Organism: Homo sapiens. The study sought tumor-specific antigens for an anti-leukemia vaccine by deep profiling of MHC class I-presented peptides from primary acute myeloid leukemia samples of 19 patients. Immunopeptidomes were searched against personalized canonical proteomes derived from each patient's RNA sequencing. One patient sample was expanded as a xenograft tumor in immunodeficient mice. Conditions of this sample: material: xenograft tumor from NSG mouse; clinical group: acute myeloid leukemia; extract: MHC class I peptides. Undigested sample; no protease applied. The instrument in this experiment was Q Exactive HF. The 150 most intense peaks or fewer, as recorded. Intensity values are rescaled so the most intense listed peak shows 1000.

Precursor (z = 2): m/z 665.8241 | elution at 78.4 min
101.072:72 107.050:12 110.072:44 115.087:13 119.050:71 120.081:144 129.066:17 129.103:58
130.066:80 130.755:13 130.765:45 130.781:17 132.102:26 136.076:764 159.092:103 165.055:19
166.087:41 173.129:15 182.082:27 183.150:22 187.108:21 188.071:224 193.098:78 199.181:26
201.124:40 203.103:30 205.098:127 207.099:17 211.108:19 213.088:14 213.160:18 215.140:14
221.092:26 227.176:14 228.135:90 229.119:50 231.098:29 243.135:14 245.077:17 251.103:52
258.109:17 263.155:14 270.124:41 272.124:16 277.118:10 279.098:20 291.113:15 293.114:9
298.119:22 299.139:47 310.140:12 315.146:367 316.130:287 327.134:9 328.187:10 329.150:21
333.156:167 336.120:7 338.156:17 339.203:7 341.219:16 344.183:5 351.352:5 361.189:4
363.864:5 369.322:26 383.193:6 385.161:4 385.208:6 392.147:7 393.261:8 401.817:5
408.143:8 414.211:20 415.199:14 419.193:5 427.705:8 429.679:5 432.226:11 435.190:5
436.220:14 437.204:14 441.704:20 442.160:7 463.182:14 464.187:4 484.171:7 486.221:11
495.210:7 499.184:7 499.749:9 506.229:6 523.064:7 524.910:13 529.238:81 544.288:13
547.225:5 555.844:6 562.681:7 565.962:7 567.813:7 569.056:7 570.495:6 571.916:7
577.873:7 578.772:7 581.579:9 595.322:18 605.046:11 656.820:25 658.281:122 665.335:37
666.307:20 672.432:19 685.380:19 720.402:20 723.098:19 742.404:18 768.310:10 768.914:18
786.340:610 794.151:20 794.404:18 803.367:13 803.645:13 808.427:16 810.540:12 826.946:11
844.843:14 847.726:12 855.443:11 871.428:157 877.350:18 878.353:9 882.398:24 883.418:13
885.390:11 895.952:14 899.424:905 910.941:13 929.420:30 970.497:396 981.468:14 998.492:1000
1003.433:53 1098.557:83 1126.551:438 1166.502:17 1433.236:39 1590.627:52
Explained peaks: 205.098: y1; 333.156: y2; 432.226: y3; 414.211: b3; 529.238: b4; 658.281: b5; 786.340: b6; 899.424: b7; 998.492: b8; 499.749: b8(2+); 1126.551: b9; 315.146: y2-H2O; 316.130: y2-NH3; 415.199: y3-NH3; 385.161: b6-NH3(2+); 882.398: b7-NH3; 441.704: b7-NH3(2+); 981.468: b8-NH3; 871.428: a7; 970.497: a8; 1098.557: a9; 656.820: precursor-H2O(2+); 213.160: internal LV; 228.135: internal VQ; 245.077: internal DE; 258.109: internal EQ; 341.219: internal QLV; 486.221: internal DEQL; 101.072: Q immonium; 159.092: W immonium
Suggested sequence: REQDEQLVQW, secure
Modified residues: none
Elemental formula: C57H87N17O20
Calculated mass: 1329.6313 Da
Mass error: +1.7 ppm
Share of listed intensity explained: 61%
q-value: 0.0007
Protein match: E3 ubiquitin-protein ligase HERC2 (HERC2, O95714)
Location: 3927-3936
Taxon: Homo sapiens
Residues the ladder does not order: R1-Q3